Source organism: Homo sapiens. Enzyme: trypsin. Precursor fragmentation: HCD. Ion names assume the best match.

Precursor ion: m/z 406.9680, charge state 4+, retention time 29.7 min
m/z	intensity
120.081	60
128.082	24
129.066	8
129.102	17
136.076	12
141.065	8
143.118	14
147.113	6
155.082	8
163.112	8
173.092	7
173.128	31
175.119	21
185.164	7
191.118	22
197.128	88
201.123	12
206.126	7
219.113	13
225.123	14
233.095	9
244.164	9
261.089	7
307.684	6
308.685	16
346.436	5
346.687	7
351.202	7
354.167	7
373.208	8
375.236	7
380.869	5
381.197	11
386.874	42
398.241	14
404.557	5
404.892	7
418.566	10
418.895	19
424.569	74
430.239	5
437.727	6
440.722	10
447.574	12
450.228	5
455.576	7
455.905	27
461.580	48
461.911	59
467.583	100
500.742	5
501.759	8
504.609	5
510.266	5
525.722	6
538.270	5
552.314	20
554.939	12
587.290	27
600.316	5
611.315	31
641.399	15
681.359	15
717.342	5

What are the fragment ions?
175.119 y1+, 244.164 y3++, 163.112 y3+++, 308.685 y4++, 206.126 y4+++, 373.208 y5++, 437.727 y6++, 501.759 y7++, 386.874 y8+++, 424.569 y9+++, 467.583 y10+++, 225.123 b2+, 354.167 b3+, 450.228 b4-NH3+, 197.128 a2+

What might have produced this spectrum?
(pyro)-QLELRQEEERRR - very high

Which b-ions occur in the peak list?
b2 and b3.

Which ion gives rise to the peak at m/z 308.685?
You are looking at y4++ at m/z 308.685, which corresponds to the last 4 residues (ERRR), charge 2+.

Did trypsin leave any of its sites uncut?
3, C-terminal to R5, R10 and R11.

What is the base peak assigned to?
At m/z 467.583: y10+++, corresponding to the last 10 residues (ELRQEEERRR), charge 3+.